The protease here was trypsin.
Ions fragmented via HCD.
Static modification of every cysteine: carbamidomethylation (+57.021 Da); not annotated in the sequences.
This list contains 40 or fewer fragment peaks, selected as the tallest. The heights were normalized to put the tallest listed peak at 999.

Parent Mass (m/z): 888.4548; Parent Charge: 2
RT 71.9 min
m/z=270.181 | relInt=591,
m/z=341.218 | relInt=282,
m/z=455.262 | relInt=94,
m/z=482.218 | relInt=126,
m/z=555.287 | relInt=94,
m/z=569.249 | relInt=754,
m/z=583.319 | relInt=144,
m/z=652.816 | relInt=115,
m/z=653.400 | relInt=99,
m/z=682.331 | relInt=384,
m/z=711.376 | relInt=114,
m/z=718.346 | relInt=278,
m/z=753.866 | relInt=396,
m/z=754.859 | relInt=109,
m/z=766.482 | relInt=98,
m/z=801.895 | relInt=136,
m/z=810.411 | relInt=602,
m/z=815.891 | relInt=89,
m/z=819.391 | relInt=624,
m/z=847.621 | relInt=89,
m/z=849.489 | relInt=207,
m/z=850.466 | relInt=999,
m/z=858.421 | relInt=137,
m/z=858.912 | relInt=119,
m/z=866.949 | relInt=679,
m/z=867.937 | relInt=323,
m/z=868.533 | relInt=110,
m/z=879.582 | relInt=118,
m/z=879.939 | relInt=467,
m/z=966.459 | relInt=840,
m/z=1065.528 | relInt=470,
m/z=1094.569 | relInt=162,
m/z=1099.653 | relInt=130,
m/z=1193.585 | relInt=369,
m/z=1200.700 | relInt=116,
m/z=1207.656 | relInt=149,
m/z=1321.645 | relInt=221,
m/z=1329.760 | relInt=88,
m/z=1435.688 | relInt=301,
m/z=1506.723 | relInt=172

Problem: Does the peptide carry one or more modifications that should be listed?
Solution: Yes, the peptide bears carbamylation on the N-terminus.

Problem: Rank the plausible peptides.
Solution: (+43.01)-LLANQQVFHISCFR
Certainty: confident, 99%

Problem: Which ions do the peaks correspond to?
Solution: b2 (270.181); b3 (341.218); b4 (455.262); y3 (482.218); y4 (569.249); b5 (583.319); y10-NH3++ (652.816); y5 (682.331); b6 (711.376); y11++ (718.346); y12++ (753.866); y13-NH3++ (801.895); y13++ (810.411); y6 (819.391); precursor-NH3++ (879.939); y7 (966.459); y8 (1065.528); b9 (1094.569); y9 (1193.585); b10 (1207.656); y10 (1321.645); y11 (1435.688); y12 (1506.723)

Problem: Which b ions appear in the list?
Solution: b2, b3, b4, b5, b6, b9 and b10.

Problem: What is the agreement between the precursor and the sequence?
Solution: Calculated m/z 888.4541 implies an error of +0.8 ppm.